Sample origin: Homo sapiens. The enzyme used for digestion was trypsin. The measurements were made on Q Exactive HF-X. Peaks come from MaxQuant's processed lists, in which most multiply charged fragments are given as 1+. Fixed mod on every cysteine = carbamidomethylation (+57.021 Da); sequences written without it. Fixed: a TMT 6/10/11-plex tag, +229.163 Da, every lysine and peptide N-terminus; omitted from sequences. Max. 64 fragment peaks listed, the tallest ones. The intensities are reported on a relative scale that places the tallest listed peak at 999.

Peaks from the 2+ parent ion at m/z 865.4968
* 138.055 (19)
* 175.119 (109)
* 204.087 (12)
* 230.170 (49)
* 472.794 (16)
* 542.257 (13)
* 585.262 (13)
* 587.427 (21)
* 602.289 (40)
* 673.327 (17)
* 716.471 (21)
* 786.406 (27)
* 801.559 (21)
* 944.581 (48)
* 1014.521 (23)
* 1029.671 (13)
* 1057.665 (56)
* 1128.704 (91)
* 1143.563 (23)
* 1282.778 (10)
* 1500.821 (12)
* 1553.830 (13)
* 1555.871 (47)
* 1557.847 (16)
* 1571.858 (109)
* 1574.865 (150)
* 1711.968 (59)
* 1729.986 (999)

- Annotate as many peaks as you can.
  175.119	y1
230.170	tag ion
585.262	y6-NH3
587.427	b1
602.289	y6
673.327	y7
716.471	b2
786.406	y8
944.581	b4
1014.521	y10
1029.671	a5
1057.665	b5
1128.704	b6
1143.563	y11
1282.778	b8
1555.871	b11
1729.986	precursor

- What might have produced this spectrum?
  KEVELAPGASDR (near certain, 99%)

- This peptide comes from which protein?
  Protein-glutamine gamma-glutamyltransferase K (TGM1, P22735), residues 634 to 645.

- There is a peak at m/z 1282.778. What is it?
  At m/z 1282.778 the ion is b8, which denotes the first 8 residues (KEVELAPG), charge 1+.

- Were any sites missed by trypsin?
  Missed after K1; count 1.

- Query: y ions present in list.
  y1, y6, y7, y8, y10 and y11.